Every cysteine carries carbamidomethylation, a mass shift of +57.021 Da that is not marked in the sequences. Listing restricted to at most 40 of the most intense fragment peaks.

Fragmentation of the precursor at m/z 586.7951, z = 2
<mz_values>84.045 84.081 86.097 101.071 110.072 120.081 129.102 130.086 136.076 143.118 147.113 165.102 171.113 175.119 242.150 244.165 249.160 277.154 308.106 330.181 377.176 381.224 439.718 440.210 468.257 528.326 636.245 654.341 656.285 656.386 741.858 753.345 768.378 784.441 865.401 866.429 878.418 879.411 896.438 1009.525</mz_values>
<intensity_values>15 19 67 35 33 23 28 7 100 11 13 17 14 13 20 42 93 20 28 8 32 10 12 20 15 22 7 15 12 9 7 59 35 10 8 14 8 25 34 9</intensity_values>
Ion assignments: 147.113 [y1 +K], 244.165 [y2 +P], 381.224 [y3 +H], 468.257 [y4 +S], 654.341 [y5 +W], 768.378 [y6 +N], 896.438 [y7 +Q], 1009.525 [y8 +L], 277.154 [b2 +YL], 129.102 [y1-H2O], 130.086 [y1-NH3], 879.411 [y7-NH3], 439.718 [y7-H2O^2], 440.210 [y7-NH3^2], 249.160 [a2], 242.150 [int(LQ)], 84.045 [imm(Q-NH3)], 84.081 [imm(K-NH3)], 86.097 [imm(L/I)], 101.071 [imm(Q)], 110.072 [imm(H)], 136.076 [imm(Y)]
Call: YLQNWSHPK
Reliability: 99%
PTMs: none
Formula: C55H77N15O14
Theoretical neutral mass: 1171.5774 Da
Precursor error: -1.5 ppm
Intensity explained: 69%
From protein: Ubiquitin-conjugating enzyme E2 variant 3 (UEVLD, Q8IX04)
Organism: Homo sapiens
Stretches of unproven order: none

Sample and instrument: Taxonomy: Homo sapiens. Experimental condition: run type: fraction series; strain: Hep3B; material: cells; health: hepatocellular carcinoma; method: Q Exactive, data-dependent LC-MS/MS; fraction: fraction 9. Fragmented using HCD.